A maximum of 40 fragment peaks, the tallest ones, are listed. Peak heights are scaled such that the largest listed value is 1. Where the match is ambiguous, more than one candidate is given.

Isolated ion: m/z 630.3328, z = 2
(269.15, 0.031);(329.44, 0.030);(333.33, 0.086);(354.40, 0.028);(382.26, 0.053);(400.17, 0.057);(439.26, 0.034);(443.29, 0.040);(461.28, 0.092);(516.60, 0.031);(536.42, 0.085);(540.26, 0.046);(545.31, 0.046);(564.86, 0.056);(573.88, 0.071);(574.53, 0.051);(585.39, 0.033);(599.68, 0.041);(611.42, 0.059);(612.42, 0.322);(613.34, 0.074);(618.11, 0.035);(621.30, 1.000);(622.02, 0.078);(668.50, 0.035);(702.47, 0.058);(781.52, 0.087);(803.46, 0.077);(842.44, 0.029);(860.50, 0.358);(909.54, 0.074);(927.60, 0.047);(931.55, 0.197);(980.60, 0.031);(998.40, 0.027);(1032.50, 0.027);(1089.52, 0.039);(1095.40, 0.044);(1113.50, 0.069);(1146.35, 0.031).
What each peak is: 333.33: y3+ | 382.26: b5-H2O+ | 400.17: b5+ | 439.26: b6-H2O+ | 443.29: y4-H2O+ | 461.28: y4+ | 536.42: y11-H2O++ | 540.26: b7-H2O+ | 545.31: y11++ | 573.88: y12++ | 621.30: precursor-H2O++ | 668.50: b8-H2O+ | 702.47: y6+ | 781.52: b9-H2O+ | 803.46: y7+ | 842.44: y8-H2O+ | 860.50: y8+ | 909.54: b10-H2O+ | 927.60: b10+ | 931.55: y9+ | 980.60: b11-H2O+ | 998.40: b11+ | 1032.50: y10+ | 1089.52: y11+ | 1113.50: b12+
Peptide call: IGGTAGTQLQADK
P(correct): 99%
Modified residues: none | Bond coverage: 11 of 12 | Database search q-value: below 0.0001 | Residues the ladder does not order: Q8-L9

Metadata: The specimen is from Verticillium longisporum. Recorded for this sample: strain: Vl43; material: culture supernatant (exoproteome); medium: simulated xylem medium; time: 4 days in test medium after 4 days pre-culture. Digestion: trypsin. Acquired on LTQ Orbitrap Velos with CID. Fragment masses are of low resolution, good to about 0.5 m/z.